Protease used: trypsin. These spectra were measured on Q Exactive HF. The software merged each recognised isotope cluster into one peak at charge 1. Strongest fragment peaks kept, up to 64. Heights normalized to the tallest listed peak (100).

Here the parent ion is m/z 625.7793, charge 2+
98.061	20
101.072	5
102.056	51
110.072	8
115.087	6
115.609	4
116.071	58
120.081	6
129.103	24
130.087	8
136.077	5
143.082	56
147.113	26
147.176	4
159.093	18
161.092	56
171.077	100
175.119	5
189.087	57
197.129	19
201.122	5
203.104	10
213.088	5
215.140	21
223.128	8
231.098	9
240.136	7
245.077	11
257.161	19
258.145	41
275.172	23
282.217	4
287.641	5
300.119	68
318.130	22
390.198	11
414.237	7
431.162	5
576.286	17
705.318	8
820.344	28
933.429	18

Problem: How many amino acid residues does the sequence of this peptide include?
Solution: The peptide has 10 residues.

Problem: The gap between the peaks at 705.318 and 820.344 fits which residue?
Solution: Delta = 115.026; match: aspartate (D) (residue mass 115.027).

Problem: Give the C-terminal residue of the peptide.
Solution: K, lysine.

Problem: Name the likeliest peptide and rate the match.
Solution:
- STEIDEWDQK, 99%

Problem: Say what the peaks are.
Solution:
147.113,y1
275.172,y2
390.198,y3
576.286,y4
705.318,y5
820.344,y6
933.429,y7
189.087,b2
318.130,b3
129.103,y1-H2O
130.087,y1-NH3
257.161,y2-H2O
258.145,y2-NH3
171.077,b2-H2O
300.119,b3-H2O
161.092,a2
203.104,int TE-CO
213.088,int TE-H2O
231.098,int TE
245.077,int DE
101.072,immonium Q
102.056,immonium E
159.093,immonium W